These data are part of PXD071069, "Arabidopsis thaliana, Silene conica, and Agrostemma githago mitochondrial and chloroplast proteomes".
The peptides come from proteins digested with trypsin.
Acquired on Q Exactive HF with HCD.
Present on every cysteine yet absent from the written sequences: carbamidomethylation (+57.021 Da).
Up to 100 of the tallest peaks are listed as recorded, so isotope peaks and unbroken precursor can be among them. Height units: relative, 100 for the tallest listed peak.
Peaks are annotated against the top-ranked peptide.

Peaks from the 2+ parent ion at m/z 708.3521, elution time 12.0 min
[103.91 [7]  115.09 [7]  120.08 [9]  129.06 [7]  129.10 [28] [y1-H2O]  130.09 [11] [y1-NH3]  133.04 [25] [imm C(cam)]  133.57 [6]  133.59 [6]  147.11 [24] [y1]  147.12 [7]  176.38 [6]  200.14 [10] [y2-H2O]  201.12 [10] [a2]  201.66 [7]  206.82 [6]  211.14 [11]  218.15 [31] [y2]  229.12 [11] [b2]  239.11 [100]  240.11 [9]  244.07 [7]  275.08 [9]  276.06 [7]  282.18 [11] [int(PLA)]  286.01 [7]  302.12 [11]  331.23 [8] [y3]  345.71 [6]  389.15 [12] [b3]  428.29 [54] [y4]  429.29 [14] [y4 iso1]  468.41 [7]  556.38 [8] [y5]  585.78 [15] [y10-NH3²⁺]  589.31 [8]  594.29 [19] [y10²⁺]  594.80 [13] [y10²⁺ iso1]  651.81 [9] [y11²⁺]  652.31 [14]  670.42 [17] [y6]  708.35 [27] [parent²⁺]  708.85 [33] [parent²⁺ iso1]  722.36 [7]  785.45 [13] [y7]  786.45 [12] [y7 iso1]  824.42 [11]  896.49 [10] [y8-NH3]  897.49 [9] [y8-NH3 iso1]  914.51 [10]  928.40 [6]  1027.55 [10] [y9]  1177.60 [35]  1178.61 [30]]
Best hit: LDCNQDNKPLAK - secure
PTMs: only the fixed ones
Calculated monoisotopic mass: 1414.6875 Da
Precursor error: +1.5 ppm
Intensity explained: 55%
Backbone bonds with an ion: 10 of 11
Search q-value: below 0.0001
Precursor neutral mass: 1414.690 Da
Residues whose order the peaks leave open: N4-Q5